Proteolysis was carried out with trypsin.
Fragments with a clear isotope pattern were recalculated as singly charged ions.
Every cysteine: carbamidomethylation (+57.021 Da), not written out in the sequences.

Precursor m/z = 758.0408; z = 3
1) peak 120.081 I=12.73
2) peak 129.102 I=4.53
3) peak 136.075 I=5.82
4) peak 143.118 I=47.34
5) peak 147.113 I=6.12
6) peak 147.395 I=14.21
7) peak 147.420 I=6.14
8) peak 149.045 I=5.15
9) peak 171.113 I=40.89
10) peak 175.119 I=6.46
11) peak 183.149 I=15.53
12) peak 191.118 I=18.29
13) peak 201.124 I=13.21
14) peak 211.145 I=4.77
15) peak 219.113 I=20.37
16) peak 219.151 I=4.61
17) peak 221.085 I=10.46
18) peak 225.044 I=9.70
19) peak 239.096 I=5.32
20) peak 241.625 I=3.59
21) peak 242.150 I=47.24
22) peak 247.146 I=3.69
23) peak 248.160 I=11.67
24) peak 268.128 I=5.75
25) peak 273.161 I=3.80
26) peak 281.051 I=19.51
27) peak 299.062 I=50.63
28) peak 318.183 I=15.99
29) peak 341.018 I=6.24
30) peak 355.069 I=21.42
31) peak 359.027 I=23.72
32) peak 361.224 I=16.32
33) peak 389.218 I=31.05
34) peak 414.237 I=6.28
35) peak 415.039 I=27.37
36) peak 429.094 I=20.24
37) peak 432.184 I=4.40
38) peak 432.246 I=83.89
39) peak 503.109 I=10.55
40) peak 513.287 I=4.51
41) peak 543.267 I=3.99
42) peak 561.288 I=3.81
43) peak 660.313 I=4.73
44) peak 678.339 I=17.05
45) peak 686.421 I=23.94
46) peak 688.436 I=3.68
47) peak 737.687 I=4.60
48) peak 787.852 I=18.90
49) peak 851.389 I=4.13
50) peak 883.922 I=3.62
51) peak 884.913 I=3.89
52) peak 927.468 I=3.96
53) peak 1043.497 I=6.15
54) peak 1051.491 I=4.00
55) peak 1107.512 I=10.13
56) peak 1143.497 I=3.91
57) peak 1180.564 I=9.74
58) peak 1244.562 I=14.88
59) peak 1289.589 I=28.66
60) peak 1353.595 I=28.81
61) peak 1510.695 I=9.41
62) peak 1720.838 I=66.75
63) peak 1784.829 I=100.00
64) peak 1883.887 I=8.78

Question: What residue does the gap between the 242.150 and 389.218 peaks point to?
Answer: The gap amounts to 147.068; the matching residue is phenylalanine (F) at residue mass 147.068.

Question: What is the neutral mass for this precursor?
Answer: By the relation M = (m/z − 1.00728) × 3, M is 2271.101 Da.

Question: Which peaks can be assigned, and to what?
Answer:
m/z 147.113: y1
m/z 248.160: y2
m/z 432.246: y4
m/z 561.288: y5
m/z 1107.512: y10
m/z 1244.562: y11
m/z 787.852: y14^2
m/z 1784.829: y16
m/z 1883.887: y17
m/z 171.113: b2
m/z 242.150: b3
m/z 389.218: b4
m/z 129.102: y1-H2O
m/z 414.237: y4-H2O
m/z 1043.497: y10-CH4SO
m/z 1180.564: y11-CH4SO
m/z 1510.695: y14-CH4SO
m/z 1720.838: y16-CH4SO
m/z 883.922: y16-H2O^2
m/z 143.118: a2
m/z 361.224: a4
m/z 183.149: int. PI-CO
m/z 191.118: int. AF-CO
m/z 201.124: int. IS
m/z 211.145: int. PI
m/z 219.113: int. AF
m/z 219.151: int. FV-CO
m/z 247.146: int. FV
m/z 318.183: int. VAF
m/z 678.339: int. PISGWH
m/z 120.081: imm(F)

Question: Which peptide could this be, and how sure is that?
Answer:
* AVAFVPISGWHGDNM[+15.9949]LEPSTK (confidence 99%)

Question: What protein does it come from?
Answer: Elongation factor 1-alpha (LOC113501794, A9XXA7, Trichoplusia ni), residues 187 to 207 (shared; other genes: 1).

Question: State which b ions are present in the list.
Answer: b2, b3 and b4.

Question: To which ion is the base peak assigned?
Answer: That peak, m/z 1784.829, is y16: the last 16 residues (PISGWHGDNMLEPSTK), charge 1+.

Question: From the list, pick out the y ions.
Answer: y1, y2, y4, y5, y10, y11, y14, y16 and y17.